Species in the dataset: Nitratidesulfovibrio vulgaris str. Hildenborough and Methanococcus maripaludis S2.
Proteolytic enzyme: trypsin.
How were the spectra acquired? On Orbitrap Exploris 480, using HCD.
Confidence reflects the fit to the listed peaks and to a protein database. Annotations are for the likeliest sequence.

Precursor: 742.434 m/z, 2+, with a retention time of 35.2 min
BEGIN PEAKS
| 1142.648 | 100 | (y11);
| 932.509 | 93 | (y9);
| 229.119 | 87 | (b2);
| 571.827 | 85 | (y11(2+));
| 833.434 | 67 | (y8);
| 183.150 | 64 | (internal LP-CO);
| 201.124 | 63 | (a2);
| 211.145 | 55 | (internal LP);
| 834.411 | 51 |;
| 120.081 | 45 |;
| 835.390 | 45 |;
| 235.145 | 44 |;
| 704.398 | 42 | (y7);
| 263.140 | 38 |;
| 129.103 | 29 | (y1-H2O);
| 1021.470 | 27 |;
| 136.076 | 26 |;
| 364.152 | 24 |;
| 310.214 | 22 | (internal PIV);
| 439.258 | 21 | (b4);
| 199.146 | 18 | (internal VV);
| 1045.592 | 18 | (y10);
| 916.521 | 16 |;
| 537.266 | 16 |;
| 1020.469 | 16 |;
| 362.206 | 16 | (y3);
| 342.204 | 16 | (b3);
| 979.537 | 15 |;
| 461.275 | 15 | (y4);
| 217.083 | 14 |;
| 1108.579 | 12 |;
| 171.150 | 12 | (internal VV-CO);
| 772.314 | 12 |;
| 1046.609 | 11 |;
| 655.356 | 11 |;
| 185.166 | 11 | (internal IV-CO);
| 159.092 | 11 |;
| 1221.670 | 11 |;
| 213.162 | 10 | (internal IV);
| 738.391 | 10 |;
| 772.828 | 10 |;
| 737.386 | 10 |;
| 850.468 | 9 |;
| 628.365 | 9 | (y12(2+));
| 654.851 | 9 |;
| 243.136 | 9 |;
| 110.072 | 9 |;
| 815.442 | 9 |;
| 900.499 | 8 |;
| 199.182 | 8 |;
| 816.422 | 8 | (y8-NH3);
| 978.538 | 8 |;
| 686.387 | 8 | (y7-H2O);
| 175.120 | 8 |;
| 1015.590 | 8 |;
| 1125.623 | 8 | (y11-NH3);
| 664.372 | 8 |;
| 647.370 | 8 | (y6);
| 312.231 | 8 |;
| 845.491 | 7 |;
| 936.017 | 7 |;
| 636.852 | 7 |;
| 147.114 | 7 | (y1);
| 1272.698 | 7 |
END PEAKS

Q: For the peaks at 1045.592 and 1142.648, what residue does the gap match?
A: The residue mass of proline (P) is 97.053, which matches the gap of 97.056.

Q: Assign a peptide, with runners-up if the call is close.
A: DLLPIVEGSVVNTK
Estimated probability: 0.90

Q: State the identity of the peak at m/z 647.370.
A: What appears at m/z 647.370 is y6, namely the last 6 residues (SVVNTK), charge 1+.

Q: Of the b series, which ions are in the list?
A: b2, b3 and b4.

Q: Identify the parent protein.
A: ATP-dependent protease ATPase subunit HslU (hslU, Q72C17, Nitratidesulfovibrio vulgaris), residues 278 to 291.

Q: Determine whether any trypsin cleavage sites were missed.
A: Zero missed sites.